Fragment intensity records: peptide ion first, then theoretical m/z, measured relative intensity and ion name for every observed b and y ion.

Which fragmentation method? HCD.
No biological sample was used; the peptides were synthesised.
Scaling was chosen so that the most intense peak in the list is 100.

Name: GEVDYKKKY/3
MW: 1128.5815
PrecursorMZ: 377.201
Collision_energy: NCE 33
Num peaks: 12
182.081 36 y1
187.071 47 b2
283.687 9 y4(2+)
286.140 1 b3
310.176 43 y2
365.218 100 y5(2+)
422.732 70 y6(2+)
438.271 51 y3
472.266 39 y7(2+)
566.366 59 y4
729.429 22 y5
844.456 24 y6

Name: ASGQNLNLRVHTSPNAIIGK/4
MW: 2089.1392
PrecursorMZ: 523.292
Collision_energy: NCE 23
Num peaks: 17
147.113 1 y1
159.076 17 b2
204.134 1 y2
317.218 4 y3
356.721 9 y7(2+)
431.234 1 b12(3+)
460.244 3 b13(3+)
519.291 20 y10(2+)
583.004 10 y16(3+)
595.823 1 b11(2+)
625.690 6 y17(3+)
644.697 100 y18(3+)
673.708 54 y19(3+)
689.863 4 b13(2+)
712.435 7 y7
760.439 3 y14(2+)
874.002 3 y16(2+)

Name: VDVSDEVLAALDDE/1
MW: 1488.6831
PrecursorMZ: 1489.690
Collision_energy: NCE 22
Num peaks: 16
491.198 1 y4
516.230 1 b5
562.235 2 y5
633.273 6 y6
645.273 16 b6
744.341 28 b7
746.357 29 y7
845.425 6 y8
857.425 41 b8
928.462 76 b9
974.468 3 y9
999.499 100 b10
1112.583 46 b11
1176.527 2 y11
1227.610 14 b12
1342.637 9 b13